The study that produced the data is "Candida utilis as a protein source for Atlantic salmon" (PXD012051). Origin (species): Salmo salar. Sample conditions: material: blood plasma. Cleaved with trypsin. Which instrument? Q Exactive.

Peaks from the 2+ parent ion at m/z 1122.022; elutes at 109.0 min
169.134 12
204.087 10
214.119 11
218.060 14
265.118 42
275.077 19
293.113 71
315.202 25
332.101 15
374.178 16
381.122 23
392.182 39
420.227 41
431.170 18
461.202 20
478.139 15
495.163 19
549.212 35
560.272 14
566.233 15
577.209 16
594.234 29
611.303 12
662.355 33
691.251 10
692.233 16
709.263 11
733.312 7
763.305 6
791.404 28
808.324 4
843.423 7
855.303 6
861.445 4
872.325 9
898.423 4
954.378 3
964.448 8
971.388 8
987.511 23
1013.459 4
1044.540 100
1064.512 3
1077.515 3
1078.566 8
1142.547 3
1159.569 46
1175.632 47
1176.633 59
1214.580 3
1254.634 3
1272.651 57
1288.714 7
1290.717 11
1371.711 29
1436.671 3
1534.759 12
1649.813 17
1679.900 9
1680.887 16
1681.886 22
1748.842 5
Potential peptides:
* YGC(+57.02)NVDYVLDGPVEIEC(+57.02)LK - near certain
Modifications: carbamidomethylation on C3 and carbamidomethylation on C17
Formula: C98H151N23O33S2
Explained intensity: 51%
Backbone bonds with an ion: 12 of 18
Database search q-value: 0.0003
Measured neutral mass: 2242.029 Da
Order not shown by the fragments: Y1-C3, P12-V13, I15-E16, C17-K19
Peak identities:
- int NV, 214.119
- int GC(+57.02), 218.060
- int GC(+57.02)N, 332.101
- b3, 381.122
- y3, 420.227
- int GC(+57.02)NV, 431.170
- b4-NH3, 478.139
- b4, 495.163
- b5-NH3, 577.209
- b5, 594.234
- y5, 662.355
- b6-H2O, 691.251
- b6-NH3, 692.233
- b6, 709.263
- y6, 791.404
- b7-NH3, 855.303
- b7, 872.325
- b8-NH3, 954.378
- b8, 971.388
- y8, 987.511
- y9, 1044.540
- y10-NH3, 1142.547
- y10, 1159.569
- y11-H2O, 1254.634
- y11, 1272.651
- y12, 1371.711
- y14, 1649.813